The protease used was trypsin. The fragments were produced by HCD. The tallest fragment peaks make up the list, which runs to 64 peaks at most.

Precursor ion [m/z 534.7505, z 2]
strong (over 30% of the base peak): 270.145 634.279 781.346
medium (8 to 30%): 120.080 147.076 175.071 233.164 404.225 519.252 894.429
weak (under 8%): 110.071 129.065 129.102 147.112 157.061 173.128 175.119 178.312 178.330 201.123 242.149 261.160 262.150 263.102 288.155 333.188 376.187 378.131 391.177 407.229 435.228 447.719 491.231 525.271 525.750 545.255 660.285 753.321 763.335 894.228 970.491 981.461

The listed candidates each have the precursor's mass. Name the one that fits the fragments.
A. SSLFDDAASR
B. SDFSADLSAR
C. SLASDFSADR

Option A: SSLFDDAASR. Matches among the b and y ions: 15 for A, 4 for B and 4 for C.

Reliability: very high, 99%
Peaks accounted for:
781.35  y_7+
634.28  y_6+
270.15  b_3-H2O+
894.43  y_8+
519.25  y_5+
404.23  y_4+
175.07  b_2+
233.16  internal-LF-CO
147.08  a_2+
120.08  immonium F
288.16  b_3+
447.72  y_8++
333.19  y_3+
173.13  internal-SL-CO
261.16  internal-LF
175.12  y_1+
262.15  y_2+
391.18  y_7++
201.12  internal-SL
525.75  parent-H2O++
407.23  a_4+
376.19  internal-LFD
981.46  y_9+
763.34  y_7-H2O+
157.06  b_2-H2O+
435.23  b_4+
378.13  internal-FDD
263.10  internal-FD
491.23  y_9++